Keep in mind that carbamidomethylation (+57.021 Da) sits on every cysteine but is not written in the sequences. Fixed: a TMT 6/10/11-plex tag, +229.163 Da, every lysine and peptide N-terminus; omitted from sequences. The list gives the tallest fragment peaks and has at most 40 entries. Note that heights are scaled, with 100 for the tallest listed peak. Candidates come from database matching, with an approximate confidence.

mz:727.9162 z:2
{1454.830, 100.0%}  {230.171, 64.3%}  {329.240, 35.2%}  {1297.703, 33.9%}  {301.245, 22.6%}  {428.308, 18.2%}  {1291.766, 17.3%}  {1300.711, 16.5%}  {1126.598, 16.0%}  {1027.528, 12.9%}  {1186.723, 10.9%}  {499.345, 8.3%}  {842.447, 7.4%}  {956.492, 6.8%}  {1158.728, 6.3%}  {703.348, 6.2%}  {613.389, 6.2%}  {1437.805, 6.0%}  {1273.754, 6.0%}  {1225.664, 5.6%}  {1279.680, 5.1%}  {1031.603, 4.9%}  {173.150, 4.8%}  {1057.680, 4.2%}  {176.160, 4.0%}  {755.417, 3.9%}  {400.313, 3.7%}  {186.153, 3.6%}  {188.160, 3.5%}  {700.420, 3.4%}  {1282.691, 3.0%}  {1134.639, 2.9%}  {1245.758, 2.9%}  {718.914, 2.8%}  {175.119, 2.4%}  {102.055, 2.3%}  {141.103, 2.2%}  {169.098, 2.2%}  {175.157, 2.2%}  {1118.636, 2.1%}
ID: VVANSKESY - almost certain, 99%
PTMs: only the fixed ones
Theoretical neutral mass: 1453.8182 Da
Precursor mass error: -0.3 ppm
Bonds covered: 8 of 8
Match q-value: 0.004
Order not shown by the fragments: none
Fragment ions:
* 102.055 = imm. E
* 230.171 = tag ion
* 301.245 = a1
* 329.240 = b1
* 400.313 = a2
* 428.308 = b2
* 499.345 = b3
* 613.389 = b4
* 700.420 = b5
* 718.914 = p-H2O++
* 755.417 = y4
* 842.447 = y5
* 956.492 = y6
* 1027.528 = y7
* 1057.680 = b6
* 1126.598 = y8
* 1158.728 = a7
* 1186.723 = b7
* 1245.758 = a8
* 1273.754 = b8
* 1454.830 = p

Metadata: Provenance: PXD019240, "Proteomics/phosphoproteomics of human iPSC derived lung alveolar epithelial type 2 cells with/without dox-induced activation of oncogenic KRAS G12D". The origin of the sample is Homo sapiens. The sample: strain: iPSC line with NKX2-1 GFP and SFTPC tdTomato reporters; material: iPSC-derived alveolar epithelial type 2 cells; genotype: doxycycline-inducible KRAS G12D in AAVS1; extract: whole proteome; tmt mix: doxycycline vs vehicle. The enzyme used for digestion was trypsin. Spectra from Q Exactive HF-X. The peak lists were processed by MaxQuant, which moves fragments of known charge to their 1+ m/z.